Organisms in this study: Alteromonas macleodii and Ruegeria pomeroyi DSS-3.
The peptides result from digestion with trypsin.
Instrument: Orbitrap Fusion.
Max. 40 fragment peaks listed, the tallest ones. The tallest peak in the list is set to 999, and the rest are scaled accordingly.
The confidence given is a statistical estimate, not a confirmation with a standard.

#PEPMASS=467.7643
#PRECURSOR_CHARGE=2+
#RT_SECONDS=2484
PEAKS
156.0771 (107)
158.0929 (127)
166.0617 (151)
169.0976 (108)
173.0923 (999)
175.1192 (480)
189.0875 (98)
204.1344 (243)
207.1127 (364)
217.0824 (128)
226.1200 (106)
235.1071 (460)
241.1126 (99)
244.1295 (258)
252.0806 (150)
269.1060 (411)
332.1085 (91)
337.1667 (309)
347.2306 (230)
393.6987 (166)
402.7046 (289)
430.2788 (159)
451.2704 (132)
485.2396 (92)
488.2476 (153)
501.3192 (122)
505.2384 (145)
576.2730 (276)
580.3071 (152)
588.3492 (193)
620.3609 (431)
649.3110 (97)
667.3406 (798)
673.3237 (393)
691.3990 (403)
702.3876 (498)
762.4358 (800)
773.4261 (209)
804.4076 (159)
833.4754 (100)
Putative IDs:
1. TAAASSVSIK (very strong)
Modifications: none
Monoisotopic mass: 933.5131 Da
Share of listed intensity explained: 31%
Bonds covered: 5 of 9
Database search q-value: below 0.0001
Source protein: Ornithine cyclodeaminase/mu-crystallin family protein (SPOA0147, Q5LL80)
Matched peaks:
173.0923	b2
762.4358	y8
620.3609	y6
691.3990	y7
244.1295	b3
347.2306	y3
226.1200	b3-H2O
833.4754	y9
Probably mixed in: YANSAALAR (2+), giving y1 175.1192, b2 235.1071, y4 430.2788, y6 588.3492, y7 702.3876, y8 773.4261